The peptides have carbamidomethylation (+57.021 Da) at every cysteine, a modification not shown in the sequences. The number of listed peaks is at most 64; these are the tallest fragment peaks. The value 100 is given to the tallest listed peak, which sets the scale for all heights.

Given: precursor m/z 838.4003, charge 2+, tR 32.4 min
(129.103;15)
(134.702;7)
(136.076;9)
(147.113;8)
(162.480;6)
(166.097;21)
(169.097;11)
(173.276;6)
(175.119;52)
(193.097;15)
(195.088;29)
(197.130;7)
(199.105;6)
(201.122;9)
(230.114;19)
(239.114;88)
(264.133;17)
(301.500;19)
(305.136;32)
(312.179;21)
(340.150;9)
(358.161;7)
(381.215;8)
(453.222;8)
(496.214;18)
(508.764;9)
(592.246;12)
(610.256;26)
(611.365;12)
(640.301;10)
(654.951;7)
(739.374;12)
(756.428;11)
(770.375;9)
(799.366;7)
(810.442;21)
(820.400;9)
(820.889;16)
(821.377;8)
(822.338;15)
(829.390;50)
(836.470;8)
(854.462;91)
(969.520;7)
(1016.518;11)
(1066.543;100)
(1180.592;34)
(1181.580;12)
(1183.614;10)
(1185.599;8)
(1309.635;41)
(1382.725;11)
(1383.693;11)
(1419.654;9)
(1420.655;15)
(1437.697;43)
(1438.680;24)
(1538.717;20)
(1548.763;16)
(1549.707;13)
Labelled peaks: y1 = 175.119 | int. TQ = 230.114 | b2 = 239.114 | y2 = 312.179 | b4 = 496.214 | b5-H2O = 592.246 | b5 = 610.256 | y5 = 611.365 | b7 = 822.338 | precursor-H2O^2 = 829.390 | y7 = 854.462 | y9 = 1066.543 | y10 = 1180.592 | y11 = 1309.635 | y12-H2O = 1419.654 | y12-NH3 = 1420.655 | y12 = 1437.697 | y13 = 1538.717
Best match: HTQENPDGWSVLHR
Probability correct: 99%
Modifications: none
Formula: C72H106N24O23
Bonds covered: 9 of 13
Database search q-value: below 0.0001
Source protein: TetR/AcrR family transcriptional regulator (OGH68_21095, A0ABY6I9N1)
Residues: 103-116
Organism: Streptomyces peucetius
Observed mass: 1674.786 Da

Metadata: The material is from Streptomyces peucetius subsp. caesius. The peptides come from proteins digested with trypsin. For these measurements the instrument was Q Exactive HF and fragmentation was done by HCD.